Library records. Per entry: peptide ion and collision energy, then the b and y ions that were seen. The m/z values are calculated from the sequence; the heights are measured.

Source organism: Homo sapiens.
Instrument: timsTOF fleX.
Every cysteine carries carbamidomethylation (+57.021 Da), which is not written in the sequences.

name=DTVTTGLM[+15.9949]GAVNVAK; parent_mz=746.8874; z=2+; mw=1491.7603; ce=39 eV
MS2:
918.508=95 [y9]
963.445=439 [b10]
975.529=999 [y10]
1076.577=439 [y11]
1177.625=525 [y12]
1276.693=276 [y13]
$$$$

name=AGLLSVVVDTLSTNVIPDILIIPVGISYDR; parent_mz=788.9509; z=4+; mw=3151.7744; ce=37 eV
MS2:
540.241=999 [y4]
623.364=258 [y11^2]
640.403=382 [b7]
809.415=123 [y7]
906.468=528 [y8]
955.546=674 [b10]
1019.552=741 [y9]
1043.083=281 [y19^2]
1068.630=258 [b11]
1132.636=438 [y10]
$$$$

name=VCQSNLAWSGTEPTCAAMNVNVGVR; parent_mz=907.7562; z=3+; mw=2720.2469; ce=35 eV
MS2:
694.842=369 [y13^2]
838.398=119 [y16^2]
881.914=119 [y17^2]
888.472=500 [y8]
959.440=999 [b8]
959.509=725 [y9]
974.954=690 [y18^2]
1010.472=511 [y19^2]
1030.546=511 [y10]
1046.472=119 [b9]
1067.014=547 [y20^2]
1190.577=262 [y11]
1204.542=654 [b11]
$$$$

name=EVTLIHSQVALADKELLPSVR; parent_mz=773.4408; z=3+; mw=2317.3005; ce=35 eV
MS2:
780.425=999 [b7]
813.465=872 [y15^2]
874.483=809 [b16^2]
881.994=650 [y16^2]
908.484=317 [b8]
931.025=650 [b17^2]
938.536=507 [y17^2]
995.078=999 [y18^2]
1007.552=571 [b9]
1045.602=856 [y19^2]
1056.605=682 [y9]
1072.602=666 [b20^2]
1078.589=793 [b10]
1127.642=412 [y10]
$$$$

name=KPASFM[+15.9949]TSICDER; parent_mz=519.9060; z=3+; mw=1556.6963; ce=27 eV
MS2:
514.213=145 [y8^2]
570.265=999 [b10^2]
779.335=226 [y6]
866.408=421 [b8]
880.383=82 [y7]
979.492=421 [b9]
1139.522=63 [b10]
1254.549=157 [b11]
$$$$